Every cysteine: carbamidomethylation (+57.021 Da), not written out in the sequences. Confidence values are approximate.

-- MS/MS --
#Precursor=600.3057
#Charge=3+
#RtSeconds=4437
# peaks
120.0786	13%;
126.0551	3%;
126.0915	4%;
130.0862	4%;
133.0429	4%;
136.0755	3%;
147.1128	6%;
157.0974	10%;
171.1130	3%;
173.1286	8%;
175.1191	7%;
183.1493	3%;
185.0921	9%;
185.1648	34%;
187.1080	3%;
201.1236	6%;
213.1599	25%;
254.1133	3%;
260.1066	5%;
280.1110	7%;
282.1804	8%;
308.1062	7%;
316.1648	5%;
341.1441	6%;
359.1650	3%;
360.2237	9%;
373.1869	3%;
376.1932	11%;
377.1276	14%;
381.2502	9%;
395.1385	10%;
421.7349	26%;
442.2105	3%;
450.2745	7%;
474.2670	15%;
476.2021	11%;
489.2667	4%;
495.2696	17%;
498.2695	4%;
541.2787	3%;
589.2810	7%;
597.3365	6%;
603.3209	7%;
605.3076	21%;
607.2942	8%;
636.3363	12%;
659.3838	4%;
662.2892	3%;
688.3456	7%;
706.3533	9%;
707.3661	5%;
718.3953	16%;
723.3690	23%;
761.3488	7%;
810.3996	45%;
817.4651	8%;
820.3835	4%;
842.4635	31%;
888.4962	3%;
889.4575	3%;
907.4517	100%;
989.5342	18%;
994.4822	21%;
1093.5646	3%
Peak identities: {"907.4517": "y8", "810.3996": "y7", "185.1648": "a2", "213.1599": "b2", "723.3690": "y6", "994.4822": "y9", "377.1276": "internal CFS-H2O", "120.0786": "immonium F", "636.3363": "y5", "157.0974": "internal SP-CO", "395.1385": "internal CFS", "706.3533": "b6", "185.0921": "internal SP", "360.2237": "y3", "607.2942": "b5", "280.1110": "internal CF-CO", "308.1062": "internal CF", "688.3456": "b6-H2O", "589.2810": "b5-H2O", "147.1128": "y1", "260.1066": "internal VC", "133.0429": "immonium C(cam)", "489.2667": "y4", "130.0862": "y1-NH3", "373.1869": "b3", "187.1080": "internal SV"}
Matches: {"LVCFSVVSPSSFENVK": 0.99}
Molecular formula: C81H127N19O25S; Precursor mass error: -1.0 ppm; Explained intensity: 57%; Cleavages seen: 12 of 15; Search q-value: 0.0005; Precursor neutral mass: 1797.895 Da; Cleavage: one end was not made by the enzyme; Residues the ladder does not order: L1-V2, F4-S5, N14-V15

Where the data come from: Organisms in this study: Homo sapiens and Mus musculus. Cleavage enzyme: trypsin. The mass spectrometer was Q Exactive.